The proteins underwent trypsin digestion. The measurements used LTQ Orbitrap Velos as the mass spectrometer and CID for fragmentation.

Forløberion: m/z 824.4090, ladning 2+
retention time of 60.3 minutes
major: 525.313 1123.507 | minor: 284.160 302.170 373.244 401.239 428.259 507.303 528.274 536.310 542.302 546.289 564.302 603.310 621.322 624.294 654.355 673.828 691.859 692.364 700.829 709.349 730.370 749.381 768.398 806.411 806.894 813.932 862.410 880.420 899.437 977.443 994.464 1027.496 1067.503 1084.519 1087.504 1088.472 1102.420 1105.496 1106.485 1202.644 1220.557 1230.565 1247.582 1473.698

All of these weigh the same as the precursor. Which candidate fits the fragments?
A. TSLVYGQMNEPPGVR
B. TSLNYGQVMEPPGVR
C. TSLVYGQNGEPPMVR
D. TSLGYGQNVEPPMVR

A fits best. The matched b and y ions number 21 for A, 10 for B, 13 for C and 4 for D.

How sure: 99%
Matched peaks: y4 428.26, y5 525.31, y6 654.36, y7 768.40, y8 899.44, y9 1027.50, y10 1084.52, y11 1247.58, y11++ 624.29, y12++ 673.83, y13++ 730.37, b3 302.17, b4 401.24, b5 564.30, b6 621.32, b7 749.38, b8 880.42, b9 994.46, b10 1123.51, b11 1220.56, b14 1473.70, y11-NH3 1230.57, b3-H2O 284.16, b5-H2O 546.29, b6-H2O 603.31, b8-H2O 862.41, b9-NH3 977.44, b10-H2O 1105.50, b10-NH3 1106.49, a4 373.24, a5 536.31